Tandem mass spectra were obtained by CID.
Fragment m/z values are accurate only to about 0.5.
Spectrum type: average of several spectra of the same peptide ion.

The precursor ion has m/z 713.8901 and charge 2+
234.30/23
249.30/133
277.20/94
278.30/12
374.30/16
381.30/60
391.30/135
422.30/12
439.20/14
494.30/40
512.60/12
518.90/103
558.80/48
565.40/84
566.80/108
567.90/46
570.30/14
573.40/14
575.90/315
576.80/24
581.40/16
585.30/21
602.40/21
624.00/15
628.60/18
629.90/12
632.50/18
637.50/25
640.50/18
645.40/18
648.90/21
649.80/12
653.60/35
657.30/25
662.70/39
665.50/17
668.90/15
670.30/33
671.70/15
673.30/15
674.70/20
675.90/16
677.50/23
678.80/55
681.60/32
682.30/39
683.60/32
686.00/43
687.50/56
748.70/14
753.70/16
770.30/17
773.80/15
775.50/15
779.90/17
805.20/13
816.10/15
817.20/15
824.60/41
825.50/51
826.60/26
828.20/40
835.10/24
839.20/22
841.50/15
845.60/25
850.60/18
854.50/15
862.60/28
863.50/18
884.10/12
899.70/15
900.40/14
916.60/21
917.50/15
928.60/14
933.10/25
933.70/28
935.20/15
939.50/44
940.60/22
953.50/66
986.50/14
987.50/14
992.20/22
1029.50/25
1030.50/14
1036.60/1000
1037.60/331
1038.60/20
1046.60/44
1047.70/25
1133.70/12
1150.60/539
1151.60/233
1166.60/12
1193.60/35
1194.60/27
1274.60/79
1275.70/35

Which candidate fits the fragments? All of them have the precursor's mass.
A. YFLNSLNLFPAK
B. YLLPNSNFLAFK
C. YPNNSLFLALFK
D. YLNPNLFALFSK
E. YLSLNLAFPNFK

It's D: YLNPNLFALFSK. Ion matches (b and y): 2 for A, 9 for B, 4 for C, 18 for D and 6 for E.

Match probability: 99%
Identified fragments:
234.30 → y2
249.30 → a2
277.20 → b2
381.30 → y3
391.30 → b3
494.30 → y4
518.90 → y9^2
565.40 → y5
566.80 → y10-H2O^2
575.90 → y10^2
585.30 → b5-NH3
602.40 → b5
687.50 → a6
825.50 → y7
826.60 → y7 13C
862.60 → b7
863.50 → b7 13C
939.50 → y8
940.60 → y8 13C
1029.50 → b9-NH3
1030.50 → b9-NH3 13C
1036.60 → y9
1037.60 → y9 13C
1046.60 → b9
1047.70 → b9 13C
1150.60 → y10
1151.60 → y10 13C
1193.60 → b10
1194.60 → b10 13C